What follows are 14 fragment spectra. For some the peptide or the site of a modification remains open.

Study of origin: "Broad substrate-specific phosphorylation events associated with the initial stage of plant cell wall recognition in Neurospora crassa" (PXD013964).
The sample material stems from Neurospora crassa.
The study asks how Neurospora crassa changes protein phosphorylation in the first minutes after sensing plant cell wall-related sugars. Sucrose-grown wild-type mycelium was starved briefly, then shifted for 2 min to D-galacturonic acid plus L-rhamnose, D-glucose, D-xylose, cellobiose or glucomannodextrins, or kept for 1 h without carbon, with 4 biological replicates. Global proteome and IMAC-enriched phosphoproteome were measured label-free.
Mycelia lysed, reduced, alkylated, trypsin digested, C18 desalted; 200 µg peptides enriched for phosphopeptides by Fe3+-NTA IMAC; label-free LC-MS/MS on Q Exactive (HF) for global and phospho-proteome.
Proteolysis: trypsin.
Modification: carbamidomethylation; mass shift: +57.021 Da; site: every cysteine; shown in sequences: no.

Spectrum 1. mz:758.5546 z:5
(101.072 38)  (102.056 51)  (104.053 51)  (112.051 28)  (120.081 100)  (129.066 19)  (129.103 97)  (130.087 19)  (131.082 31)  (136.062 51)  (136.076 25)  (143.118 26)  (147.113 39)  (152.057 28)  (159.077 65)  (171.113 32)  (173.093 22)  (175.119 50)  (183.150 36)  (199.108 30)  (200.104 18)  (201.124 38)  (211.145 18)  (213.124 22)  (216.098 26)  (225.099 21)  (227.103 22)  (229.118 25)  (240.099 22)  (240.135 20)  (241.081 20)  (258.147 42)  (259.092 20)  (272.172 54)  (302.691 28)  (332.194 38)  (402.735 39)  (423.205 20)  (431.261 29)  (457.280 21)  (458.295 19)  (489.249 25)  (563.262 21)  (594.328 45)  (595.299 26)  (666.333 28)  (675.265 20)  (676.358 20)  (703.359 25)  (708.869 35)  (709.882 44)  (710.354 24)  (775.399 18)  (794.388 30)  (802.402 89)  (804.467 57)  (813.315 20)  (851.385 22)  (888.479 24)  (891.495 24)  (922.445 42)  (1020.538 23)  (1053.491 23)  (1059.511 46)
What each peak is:
mz,ion
129.103,y1-18
159.077,b2
804.467,y7
104.053,immonium M
102.056,immonium E
594.328,y5
258.147,b3
147.113,y1
402.735,y7^2
332.194,y3
201.124,y2-17
101.072,immonium Q
131.082,a2
431.261,y4
216.098,internal-ASG
136.076,immonium Y
891.495,y8
1020.538,y9
423.205,internal-PPPM
240.135,b3-18
130.087,y1-17
Candidate sequences:
#1 SAVPPPMTAAQQMPPPQS(+79.97)PEMASGAVEESPLYVNAK isolated at M+1 (confidence 60%)
#2 SAVPPPMT(+79.97)AAQQMPPPQSPEMASGAVEESPLYVNAK isolated at M+1 (confidence 20%)
#3 SAVPPPMTAAQQMPPPQSPEMAS(+79.97)GAVEESPLYVNAK isolated at M+1 (confidence 10%)
Positional isomers that this scan does not fully resolve.
Organism: Neurospora crassa

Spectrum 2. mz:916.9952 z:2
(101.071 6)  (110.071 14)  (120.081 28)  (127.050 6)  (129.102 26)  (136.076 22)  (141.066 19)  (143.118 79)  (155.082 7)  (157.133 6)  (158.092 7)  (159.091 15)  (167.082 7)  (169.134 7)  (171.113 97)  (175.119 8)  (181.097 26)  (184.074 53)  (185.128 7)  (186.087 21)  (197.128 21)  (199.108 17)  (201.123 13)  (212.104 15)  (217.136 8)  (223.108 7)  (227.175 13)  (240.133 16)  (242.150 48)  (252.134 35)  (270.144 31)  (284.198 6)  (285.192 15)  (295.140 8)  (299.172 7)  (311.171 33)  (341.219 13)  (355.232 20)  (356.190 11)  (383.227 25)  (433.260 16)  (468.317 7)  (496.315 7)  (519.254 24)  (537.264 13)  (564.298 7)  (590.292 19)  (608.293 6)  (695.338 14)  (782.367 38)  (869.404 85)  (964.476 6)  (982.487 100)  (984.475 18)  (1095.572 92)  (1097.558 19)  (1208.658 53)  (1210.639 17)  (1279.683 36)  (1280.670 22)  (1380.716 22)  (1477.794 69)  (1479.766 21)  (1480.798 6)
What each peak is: no assignments
Candidate sequences: unidentified

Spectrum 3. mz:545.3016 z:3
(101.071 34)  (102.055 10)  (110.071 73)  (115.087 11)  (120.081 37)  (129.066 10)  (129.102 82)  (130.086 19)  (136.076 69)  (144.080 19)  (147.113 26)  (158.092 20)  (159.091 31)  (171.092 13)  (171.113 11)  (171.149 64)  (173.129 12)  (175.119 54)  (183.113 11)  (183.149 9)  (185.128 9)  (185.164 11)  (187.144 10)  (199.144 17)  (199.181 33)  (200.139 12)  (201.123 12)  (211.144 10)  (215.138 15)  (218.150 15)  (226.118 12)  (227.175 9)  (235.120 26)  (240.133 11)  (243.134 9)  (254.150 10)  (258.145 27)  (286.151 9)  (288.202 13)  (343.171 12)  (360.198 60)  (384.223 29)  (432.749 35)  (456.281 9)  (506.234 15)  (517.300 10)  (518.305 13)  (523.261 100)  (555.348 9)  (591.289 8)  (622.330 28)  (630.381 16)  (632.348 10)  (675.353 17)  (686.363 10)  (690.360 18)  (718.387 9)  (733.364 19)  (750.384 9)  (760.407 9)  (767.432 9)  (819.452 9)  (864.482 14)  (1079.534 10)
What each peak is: no assignments
Candidate sequences: no reliable match

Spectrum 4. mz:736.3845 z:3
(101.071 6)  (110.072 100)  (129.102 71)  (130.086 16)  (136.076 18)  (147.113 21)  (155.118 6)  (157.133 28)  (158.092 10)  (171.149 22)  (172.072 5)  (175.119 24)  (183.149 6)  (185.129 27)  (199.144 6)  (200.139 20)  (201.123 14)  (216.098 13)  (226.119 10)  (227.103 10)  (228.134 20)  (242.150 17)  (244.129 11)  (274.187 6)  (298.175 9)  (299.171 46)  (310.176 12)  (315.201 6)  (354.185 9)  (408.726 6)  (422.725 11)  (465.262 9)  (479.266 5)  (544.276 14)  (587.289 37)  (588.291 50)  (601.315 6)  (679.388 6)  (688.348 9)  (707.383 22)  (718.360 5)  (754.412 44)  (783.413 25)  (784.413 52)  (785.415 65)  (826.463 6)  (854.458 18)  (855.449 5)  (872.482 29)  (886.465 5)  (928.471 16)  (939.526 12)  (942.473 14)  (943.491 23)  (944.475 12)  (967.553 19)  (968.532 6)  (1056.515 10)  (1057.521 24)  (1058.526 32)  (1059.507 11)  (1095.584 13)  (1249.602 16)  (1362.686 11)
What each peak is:
mz,ion
110.072,immonium H
129.102,y1-18
754.412,y6
707.383,b7
147.113,y1
136.076,immonium Y
130.086,y1-17
544.276,y4
310.176,y2
422.725,b8^2
244.129,b2
226.119,b2-18
227.103,b2-17
298.175,internal-PLS
679.388,a7
718.360,b14-17^2
479.266,b9^2
Candidate sequences:
#1 KDLAAAHHLAAESHPLSFYK isolated at M+1 (confidence 90%)
Chemical formula: C101H152N28O28 | Organism: Neurospora crassa

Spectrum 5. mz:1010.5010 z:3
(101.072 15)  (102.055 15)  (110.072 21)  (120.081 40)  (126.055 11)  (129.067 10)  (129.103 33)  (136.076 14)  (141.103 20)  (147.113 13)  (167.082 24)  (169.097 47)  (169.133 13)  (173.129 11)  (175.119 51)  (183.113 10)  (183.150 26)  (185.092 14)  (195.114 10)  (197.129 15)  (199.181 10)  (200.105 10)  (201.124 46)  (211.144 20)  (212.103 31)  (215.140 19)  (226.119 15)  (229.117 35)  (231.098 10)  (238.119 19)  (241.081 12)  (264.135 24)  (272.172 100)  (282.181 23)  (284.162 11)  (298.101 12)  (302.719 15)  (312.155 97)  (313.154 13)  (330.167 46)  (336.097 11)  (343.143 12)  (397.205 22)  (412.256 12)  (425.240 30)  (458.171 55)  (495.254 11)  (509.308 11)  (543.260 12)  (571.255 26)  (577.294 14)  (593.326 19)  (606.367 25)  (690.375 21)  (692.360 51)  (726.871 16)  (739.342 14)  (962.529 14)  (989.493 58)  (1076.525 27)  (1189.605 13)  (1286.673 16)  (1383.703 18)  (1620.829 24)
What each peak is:
mz,ion
312.155,b3-18
989.493,y9
692.360,y13^2
175.119,y1
330.167,b3
201.124,a2
229.117,b2
425.240,b4-18
1076.525,y10
1620.829,y16-98
282.181,internal-LPA
690.375,y6
593.326,b6-18
1383.703,y13
1286.673,y12
726.871,y14-98^2
102.055,immonium E
577.294,y5
1189.605,y11
336.097,internal-PAS(+79.97)
495.254,y9^2
Candidate sequences:
#1 DLTLPALPNM(+15.99)DIPAS(+79.97)PPLSPSDISSVER isolated at M+1 (confidence 85%)
#2 another sequence or form (confidence 15%)
Chemical formula: C128H211N32O48PS | Organism: Neurospora crassa

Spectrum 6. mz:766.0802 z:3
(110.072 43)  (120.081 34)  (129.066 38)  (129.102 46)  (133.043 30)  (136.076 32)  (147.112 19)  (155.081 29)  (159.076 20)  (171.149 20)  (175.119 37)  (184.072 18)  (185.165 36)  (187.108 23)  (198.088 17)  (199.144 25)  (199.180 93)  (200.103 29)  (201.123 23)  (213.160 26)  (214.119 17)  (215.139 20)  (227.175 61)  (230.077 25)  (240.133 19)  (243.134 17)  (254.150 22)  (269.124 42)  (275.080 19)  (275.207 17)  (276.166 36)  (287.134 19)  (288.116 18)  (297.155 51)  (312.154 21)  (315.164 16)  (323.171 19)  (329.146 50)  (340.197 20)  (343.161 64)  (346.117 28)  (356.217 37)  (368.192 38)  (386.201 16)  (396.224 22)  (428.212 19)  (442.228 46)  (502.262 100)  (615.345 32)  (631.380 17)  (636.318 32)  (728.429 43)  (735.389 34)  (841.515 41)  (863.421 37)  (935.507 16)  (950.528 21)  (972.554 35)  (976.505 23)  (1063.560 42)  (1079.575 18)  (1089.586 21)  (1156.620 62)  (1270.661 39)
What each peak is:
mz,ion
1156.620,y10
129.102,y1-18
269.124,b4-18
1270.661,y11
368.192,b5-18
129.066,b2
200.103,b3
147.112,y1
287.134,b4
275.207,y2
631.380,y5
386.201,b5
Candidate sequences:
#1 AGASVVVNDLVNPDDVVNEIKK isolated at M+1 (confidence 85%)
#2 another sequence or form (confidence 15%)
Chemical formula: C99H167N27O35 | Organism: Neurospora crassa

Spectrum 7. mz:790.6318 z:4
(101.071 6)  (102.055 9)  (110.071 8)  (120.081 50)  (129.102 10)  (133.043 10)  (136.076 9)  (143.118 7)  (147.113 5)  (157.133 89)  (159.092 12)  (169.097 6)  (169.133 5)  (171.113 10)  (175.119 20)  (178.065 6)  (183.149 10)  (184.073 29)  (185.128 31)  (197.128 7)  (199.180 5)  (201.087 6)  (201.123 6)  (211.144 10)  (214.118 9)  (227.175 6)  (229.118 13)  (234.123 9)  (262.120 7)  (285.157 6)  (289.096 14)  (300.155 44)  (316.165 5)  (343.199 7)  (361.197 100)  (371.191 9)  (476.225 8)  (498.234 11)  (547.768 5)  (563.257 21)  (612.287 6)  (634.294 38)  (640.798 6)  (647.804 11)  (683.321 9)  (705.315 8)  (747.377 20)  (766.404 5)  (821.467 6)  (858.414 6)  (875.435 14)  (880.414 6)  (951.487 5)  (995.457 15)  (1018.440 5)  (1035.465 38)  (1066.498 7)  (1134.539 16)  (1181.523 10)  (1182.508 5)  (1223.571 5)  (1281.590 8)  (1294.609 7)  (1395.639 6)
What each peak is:
mz,ion
361.197,y2
157.133,a2
120.081,immonium F
300.155,b3
1035.465,y8
634.294,y5
185.128,b2
563.257,y4
175.119,y1
747.377,y6
1134.539,y9
875.435,y7
289.096,internal-CQ
229.118,internal-ID
159.092,immonium W
171.113,internal-AV
133.043,immonium C(cam)
214.118,internal-VN
683.321,b13^2
102.055,immonium E
371.191,b4
234.123,internal-NF-28
110.071,immonium H
1281.590,y10
476.225,y3
197.128,internal-PV
143.118,internal-AV-28
262.120,internal-NF
343.199,a4
201.123,internal-ID-28
169.097,internal-AP
101.071,immonium Q
1395.639,y11
201.087,internal-EA
285.157,internal-VNA
858.414,y7-17
169.133,internal-PV-28
1018.440,y8-17
Candidate sequences:
#1 AIDAPVFHVNADDVEAVNFVCQLASDWR isolated at M+1 (confidence 95%)
Chemical formula: C140H208N38O44S | Organism: Neurospora crassa

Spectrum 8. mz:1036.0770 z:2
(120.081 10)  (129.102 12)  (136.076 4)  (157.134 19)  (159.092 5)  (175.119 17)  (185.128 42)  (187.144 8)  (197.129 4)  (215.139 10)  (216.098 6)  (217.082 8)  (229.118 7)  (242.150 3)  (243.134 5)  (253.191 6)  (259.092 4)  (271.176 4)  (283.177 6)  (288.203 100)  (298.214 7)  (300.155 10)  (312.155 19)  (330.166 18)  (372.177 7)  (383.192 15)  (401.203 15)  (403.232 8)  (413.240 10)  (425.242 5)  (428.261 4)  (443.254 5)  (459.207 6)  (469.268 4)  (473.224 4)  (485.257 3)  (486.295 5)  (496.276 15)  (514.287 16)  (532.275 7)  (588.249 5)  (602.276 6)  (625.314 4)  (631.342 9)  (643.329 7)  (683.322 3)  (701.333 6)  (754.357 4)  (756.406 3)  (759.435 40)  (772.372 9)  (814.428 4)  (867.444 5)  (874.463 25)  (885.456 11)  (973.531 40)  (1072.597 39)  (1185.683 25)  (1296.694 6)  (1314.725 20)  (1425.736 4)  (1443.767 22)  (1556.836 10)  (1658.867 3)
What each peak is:
mz,ion
288.203,y2
185.128,b2
973.531,y8
759.435,y6
1072.597,y9
874.463,y7
1185.683,y10
1443.767,y12
1314.725,y11
312.155,internal-LDT-18
157.134,a2
330.166,internal-LDT
175.119,y1
514.287,b5
496.276,b5-18
401.203,internal-ALDT
885.456,b8
300.155,internal-ALD
215.139,internal-TL
413.240,b4
631.342,y5
217.082,internal-DT
403.232,y3
187.144,internal-TL-28
532.275,y4
298.214,b3
229.118,internal-LD
372.177,internal-LEE
459.207,internal-DTLE
867.444,b8-18
486.295,a5
243.134,internal-LE
197.129,internal-TL-18
259.092,internal-EE
271.176,y2-17
473.224,internal-TLEE
485.257,internal-LEEL
Candidate sequences:
#1 IALDTLEELVVDKVEDLR isolated at M+1 (confidence 99%)
Chemical formula: C91H156N22O32 | Organism: Neurospora crassa

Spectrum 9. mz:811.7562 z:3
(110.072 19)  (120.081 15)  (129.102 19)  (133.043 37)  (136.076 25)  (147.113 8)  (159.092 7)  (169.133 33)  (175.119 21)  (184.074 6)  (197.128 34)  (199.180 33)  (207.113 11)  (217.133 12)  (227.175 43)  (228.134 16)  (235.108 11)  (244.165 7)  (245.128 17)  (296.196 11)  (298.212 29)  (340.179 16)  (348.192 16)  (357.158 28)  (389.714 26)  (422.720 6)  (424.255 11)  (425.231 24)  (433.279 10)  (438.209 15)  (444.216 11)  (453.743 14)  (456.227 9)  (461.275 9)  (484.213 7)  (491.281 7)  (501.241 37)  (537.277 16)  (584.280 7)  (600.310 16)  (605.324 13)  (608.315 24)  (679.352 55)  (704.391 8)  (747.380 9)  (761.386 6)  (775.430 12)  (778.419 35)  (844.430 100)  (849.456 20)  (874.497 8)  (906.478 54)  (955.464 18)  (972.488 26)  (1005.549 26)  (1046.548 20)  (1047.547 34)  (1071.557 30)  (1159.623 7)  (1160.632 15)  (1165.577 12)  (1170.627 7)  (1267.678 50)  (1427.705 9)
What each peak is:
mz,ion
844.430,y8
679.352,b7
906.478,b10
1267.678,y12
133.043,immonium C(cam)
501.241,y5
778.419,b8
197.128,internal-PV
169.133,internal-PV-28
1071.557,y10
357.158,internal-VCP
972.488,y9
389.714,b8^2
1005.549,b11
425.231,b9^2
608.315,b6
175.119,y1
849.456,b9
110.072,immonium H
955.464,y9-17
245.128,internal-PF
228.134,internal-VQ
340.179,b7^2
537.277,b5
600.310,y6
438.209,b4
120.081,immonium F
453.743,b10^2
217.133,internal-PF-28
1165.577,b12
296.196,internal-PVV
424.255,internal-PVVQ
444.216,y4
456.227,internal-VCPV
747.380,y7
1427.705,y13
1170.627,y11
484.213,y5-17
422.720,y8^2
761.386,b8-17
Candidate sequences:
#1 HSNVVAAVAGVCPVVQPFVGPGDR isolated at M+1 (confidence 99%)
Chemical formula: C107H170N32O31S | Organism: Neurospora crassa

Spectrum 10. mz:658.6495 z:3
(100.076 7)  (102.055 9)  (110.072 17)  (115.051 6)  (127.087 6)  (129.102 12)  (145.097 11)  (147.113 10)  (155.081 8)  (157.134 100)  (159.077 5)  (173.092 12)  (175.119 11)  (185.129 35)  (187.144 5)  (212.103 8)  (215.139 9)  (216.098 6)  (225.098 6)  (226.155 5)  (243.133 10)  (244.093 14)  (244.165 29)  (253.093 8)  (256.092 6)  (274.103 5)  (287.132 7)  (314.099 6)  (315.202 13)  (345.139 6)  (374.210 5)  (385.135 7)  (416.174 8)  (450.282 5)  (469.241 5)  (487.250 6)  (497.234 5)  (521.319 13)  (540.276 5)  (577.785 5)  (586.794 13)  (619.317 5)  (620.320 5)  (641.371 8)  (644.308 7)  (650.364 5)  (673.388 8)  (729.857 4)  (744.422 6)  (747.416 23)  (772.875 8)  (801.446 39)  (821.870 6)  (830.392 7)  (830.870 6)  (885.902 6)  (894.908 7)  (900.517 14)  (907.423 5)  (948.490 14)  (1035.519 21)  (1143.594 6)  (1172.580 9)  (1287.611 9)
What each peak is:
mz,ion
157.134,a2
185.129,b2
747.416,y6
1035.519,y9
110.072,immonium H
948.490,y8
521.319,y4
586.794,y10^2
129.102,y1-18
243.133,internal-LE
147.113,y1
215.139,internal-LE-28
1172.580,y10
102.055,immonium E
1287.611,y11
253.093,internal-DH
212.103,internal-NP
772.875,y14^2
894.908,y16^2
644.308,y11^2
830.392,y15^2
256.092,internal-DSA-18
821.870,y15-17^2
225.098,internal-HS
885.902,y16-18^2
374.210,y6^2
650.364,y5
274.103,internal-DSA
159.077,internal-SA
450.282,y3
577.785,y10-18^2
Candidate sequences:
#1 ALEDSAVDHSSNPEAFRK isolated at M+1 (confidence 99%)
Chemical formula: C83H129N25O31 | Organism: Neurospora crassa

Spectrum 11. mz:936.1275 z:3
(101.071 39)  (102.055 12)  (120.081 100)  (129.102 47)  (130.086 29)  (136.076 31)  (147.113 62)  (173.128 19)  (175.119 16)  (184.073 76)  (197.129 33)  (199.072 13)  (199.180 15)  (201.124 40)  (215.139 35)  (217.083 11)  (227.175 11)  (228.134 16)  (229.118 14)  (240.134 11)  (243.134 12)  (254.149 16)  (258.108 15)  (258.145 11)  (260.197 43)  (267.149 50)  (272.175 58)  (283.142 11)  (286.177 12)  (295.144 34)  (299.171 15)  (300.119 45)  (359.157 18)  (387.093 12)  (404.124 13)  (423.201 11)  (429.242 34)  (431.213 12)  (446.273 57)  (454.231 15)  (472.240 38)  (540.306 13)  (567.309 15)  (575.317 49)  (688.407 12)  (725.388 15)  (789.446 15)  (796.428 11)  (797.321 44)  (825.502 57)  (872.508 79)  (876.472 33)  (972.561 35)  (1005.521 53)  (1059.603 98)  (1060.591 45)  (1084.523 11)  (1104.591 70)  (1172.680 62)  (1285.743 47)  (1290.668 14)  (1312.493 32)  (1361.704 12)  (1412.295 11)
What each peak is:
mz,ion
120.081,immonium F
1104.591,y9
147.113,y1
446.273,y3
1005.521,y8
267.149,a2
575.317,y4
129.102,y1-18
797.321,b6
260.197,y2
101.071,immonium Q
295.144,b2
429.242,y3-17
876.472,y7
1312.493,b11-18
130.086,y1-17
789.446,y6
404.124,internal-QCD
688.407,y5
431.213,internal-TESI
102.055,immonium E
286.177,internal-SVV
1361.704,y12
258.145,internal-ASV
423.201,b3
240.134,internal-ASV-18
Candidate sequences:
#1 FFQCDVTDTESIASVVESTLEWIK isolated at M+2 (confidence 90%)
Chemical formula: C125H190N28O43S | Organism: Neurospora crassa

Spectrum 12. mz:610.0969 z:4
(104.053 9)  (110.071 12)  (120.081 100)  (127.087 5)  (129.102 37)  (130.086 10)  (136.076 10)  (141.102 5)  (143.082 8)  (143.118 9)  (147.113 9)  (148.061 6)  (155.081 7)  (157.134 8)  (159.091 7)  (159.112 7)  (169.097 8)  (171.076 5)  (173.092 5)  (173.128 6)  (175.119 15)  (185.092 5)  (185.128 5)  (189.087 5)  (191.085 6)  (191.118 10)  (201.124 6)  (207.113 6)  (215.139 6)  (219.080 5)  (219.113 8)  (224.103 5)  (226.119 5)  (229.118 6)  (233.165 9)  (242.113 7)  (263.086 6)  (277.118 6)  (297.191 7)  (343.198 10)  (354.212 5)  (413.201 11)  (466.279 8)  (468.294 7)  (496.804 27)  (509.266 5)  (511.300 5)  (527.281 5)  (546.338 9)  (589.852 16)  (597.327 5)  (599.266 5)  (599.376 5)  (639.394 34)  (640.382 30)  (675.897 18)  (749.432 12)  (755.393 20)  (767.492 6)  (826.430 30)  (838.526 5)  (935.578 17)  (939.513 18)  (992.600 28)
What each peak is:
mz,ion
120.081,immonium F
129.102,y1-18
639.394,y6
640.382,y13^2
826.430,b8
992.600,y10
496.804,y10^2
755.393,b7
939.513,b9
675.897,y14^2
935.578,y9
589.852,y12^2
749.432,y15^2
413.201,internal-DPSL
191.118,internal-FA-28
130.086,y1-17
343.198,b3
147.113,y1
546.338,y11^2
143.082,internal-AA
219.113,internal-FA
157.134,internal-AL-28
169.097,internal-PA
468.294,y9^2
297.191,internal-PAK
155.081,internal-GP
767.492,y7
201.124,y2-17
229.118,internal-LD
226.119,internal-GPA
141.102,internal-PA-28
354.212,internal-GPAK
527.281,b5
171.076,internal-TS-18
838.526,y8
189.087,internal-TS
127.087,internal-GP-28
185.128,internal-AL
173.092,internal-AT
597.327,internal-PSLDAL
185.092,internal-PS
Candidate sequences:
#1 KVDPSLDALFATSVGPAKPRPAAK isolated at M+1 (confidence 99%)
Chemical formula: C110H182N30O32 | Organism: Neurospora crassa

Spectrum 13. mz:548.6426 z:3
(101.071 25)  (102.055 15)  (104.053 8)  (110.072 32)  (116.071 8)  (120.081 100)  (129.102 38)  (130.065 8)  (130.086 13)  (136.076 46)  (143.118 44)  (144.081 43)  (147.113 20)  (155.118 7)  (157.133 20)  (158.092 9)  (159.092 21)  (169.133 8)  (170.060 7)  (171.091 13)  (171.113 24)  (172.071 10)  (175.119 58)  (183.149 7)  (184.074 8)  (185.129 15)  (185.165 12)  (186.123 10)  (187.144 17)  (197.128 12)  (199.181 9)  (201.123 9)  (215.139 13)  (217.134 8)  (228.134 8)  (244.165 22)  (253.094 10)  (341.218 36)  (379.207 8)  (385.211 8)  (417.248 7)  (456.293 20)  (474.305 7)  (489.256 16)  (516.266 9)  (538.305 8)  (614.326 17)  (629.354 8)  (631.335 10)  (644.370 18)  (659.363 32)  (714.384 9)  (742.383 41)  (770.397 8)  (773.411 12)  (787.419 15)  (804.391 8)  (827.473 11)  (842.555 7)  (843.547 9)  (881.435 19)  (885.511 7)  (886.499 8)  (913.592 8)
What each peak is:
mz,ion
175.119,y1
110.072,immonium H
101.071,immonium Q
644.370,y5
102.055,immonium E
773.411,y6
158.092,y1-17
516.266,b5
629.354,b6
886.499,y7
379.207,b7^2
417.248,y3
Candidate sequences:
#1 AHHLGLQLENLLER isolated at M+1 (confidence 99%)
Chemical formula: C72H119N23O21 | Organism: Neurospora crassa

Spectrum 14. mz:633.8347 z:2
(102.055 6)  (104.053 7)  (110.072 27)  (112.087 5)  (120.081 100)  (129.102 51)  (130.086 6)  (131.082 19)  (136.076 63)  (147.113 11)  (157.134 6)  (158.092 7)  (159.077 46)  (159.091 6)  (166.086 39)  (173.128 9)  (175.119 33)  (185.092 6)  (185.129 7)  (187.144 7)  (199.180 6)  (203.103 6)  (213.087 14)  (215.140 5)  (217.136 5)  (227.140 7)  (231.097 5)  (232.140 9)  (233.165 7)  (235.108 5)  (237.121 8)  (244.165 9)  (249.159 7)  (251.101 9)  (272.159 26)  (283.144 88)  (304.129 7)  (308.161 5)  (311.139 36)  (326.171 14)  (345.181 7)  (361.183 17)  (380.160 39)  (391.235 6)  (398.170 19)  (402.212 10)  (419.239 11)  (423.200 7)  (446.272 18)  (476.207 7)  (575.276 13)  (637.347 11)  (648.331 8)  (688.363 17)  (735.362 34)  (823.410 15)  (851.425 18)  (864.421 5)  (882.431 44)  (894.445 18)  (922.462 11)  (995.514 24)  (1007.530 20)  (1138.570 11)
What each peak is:
mz,ion
120.081,immonium F
159.077,b2
882.431,y8
735.362,y7
175.119,y1
272.159,b3
995.514,y9
131.082,a2
446.272,y4
688.363,b7-18
244.165,a3
648.331,y6
158.092,y1-17
112.087,immonium R-17
864.421,y8-18
Candidate sequences:
#1 TGILFSSDVTAR (confidence 99%)
Chemical formula: C55H91N15O19 | Error: -5.3 ppm | Organism: Neurospora crassa